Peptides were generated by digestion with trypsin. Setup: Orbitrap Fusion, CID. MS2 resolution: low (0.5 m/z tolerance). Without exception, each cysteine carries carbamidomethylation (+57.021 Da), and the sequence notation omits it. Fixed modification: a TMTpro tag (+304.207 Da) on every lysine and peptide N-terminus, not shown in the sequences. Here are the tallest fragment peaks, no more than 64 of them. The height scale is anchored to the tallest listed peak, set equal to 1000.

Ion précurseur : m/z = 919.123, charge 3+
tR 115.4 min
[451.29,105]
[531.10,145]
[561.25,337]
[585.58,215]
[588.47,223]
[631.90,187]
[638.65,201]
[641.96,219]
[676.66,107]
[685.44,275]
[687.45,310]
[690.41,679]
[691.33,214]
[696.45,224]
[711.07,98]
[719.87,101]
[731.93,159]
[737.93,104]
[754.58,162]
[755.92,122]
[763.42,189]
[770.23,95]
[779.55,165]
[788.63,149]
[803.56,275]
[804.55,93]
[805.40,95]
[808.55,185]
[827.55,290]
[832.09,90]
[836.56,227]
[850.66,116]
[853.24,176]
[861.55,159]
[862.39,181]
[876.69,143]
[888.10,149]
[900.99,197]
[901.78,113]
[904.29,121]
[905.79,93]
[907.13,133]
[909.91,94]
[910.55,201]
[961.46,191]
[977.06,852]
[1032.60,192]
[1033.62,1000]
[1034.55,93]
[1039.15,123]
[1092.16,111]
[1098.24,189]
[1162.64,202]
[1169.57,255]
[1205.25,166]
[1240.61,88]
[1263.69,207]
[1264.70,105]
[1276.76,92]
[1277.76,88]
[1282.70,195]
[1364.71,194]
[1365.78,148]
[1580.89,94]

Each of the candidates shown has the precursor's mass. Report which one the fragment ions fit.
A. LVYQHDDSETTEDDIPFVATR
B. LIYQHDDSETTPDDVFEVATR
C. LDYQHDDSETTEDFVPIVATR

Option: A; peptide: LVYQHDDSETTEDDIPFVATR. Matching the b and y ions to the spectrum gives 18 for A, 9 for B and 9 for C.

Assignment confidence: 99%
Assignments: 690.41 (y6) | 803.56 (y7) | 1033.62 (y9) | 1162.64 (y10) | 1263.69 (y11) | 1364.71 (y12) | 1580.89 (y14) | 1169.57 (y20²⁺) | 808.55 (b4) | 531.10 (b6²⁺) | 588.47 (b7²⁺) | 631.90 (b8²⁺) | 696.45 (b9²⁺) | 977.06 (b14²⁺) | 1205.25 (b18²⁺) | 1240.61 (b19²⁺) | 737.93 (b10-H2O²⁺) | 788.63 (b11-H2O²⁺) | 910.55 (b13-H2O²⁺) | 1032.60 (a6) | 691.33 (y6 M+1) | 804.55 (y7 M+1) | 1034.55 (y9 M+1) | 1264.70 (y11 M+1) | 1365.78 (y12 M+1)